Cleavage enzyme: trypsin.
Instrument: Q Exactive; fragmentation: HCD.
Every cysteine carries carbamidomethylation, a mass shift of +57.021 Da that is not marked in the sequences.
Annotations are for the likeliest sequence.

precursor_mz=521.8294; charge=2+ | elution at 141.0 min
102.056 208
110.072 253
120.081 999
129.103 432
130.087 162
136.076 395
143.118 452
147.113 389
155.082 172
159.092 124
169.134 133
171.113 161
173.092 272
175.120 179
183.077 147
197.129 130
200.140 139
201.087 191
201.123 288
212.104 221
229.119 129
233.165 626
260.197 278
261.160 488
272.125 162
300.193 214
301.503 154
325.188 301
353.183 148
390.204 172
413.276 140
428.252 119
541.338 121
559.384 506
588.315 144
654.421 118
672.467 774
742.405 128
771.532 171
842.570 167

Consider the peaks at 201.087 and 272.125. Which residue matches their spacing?
Observed 71.038, residue mass 71.037, matched to alanine (A).

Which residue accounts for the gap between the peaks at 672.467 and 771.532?
Peak-to-peak difference 99.065; matches valine (V), residue mass 99.068.

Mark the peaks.
147.11: y1+, 260.20: y2+, 559.38: y5+, 672.47: y6+, 771.53: y7+, 842.57: y8+, 201.09: b2+, 272.13: b3+, 129.10: y1-H2O+, 130.09: y1-NH3+, 413.28: y8-NH3++, 183.08: b2-H2O+, 353.18: b4-H2O+, 102.06: a1+, 173.09: a2+, 300.19: int VIS

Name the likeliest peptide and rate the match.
{"EAAVISVLIK": "firm, 99%"}

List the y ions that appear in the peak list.
y1, y2, y5, y6, y7 and y8.